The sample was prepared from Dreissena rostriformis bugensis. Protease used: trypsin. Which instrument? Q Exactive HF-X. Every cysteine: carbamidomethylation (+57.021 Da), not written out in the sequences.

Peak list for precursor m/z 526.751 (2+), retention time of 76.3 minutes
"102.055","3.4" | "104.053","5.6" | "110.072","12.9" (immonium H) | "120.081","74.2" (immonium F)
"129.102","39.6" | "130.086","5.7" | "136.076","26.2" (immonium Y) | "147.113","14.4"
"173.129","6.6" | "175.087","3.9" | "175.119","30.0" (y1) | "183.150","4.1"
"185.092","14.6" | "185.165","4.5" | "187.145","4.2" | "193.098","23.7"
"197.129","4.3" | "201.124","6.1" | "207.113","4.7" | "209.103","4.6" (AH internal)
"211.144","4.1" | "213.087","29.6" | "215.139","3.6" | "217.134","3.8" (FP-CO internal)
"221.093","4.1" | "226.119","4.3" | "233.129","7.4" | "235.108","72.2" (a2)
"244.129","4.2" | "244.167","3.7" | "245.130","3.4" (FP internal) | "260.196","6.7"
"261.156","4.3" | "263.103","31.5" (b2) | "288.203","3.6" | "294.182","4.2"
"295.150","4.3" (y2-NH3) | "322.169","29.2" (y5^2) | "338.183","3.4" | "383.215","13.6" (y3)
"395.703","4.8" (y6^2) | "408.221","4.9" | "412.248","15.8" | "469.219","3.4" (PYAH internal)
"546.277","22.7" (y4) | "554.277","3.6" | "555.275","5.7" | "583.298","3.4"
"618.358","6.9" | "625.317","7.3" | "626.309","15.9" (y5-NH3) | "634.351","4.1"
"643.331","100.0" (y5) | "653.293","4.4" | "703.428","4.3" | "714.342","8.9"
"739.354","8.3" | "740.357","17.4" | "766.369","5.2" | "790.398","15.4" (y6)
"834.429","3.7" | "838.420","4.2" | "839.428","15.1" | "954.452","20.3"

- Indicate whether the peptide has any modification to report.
  Modifications to report: none.

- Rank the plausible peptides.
  1) DFFPYAHR	98%

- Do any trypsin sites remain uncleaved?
  It has none.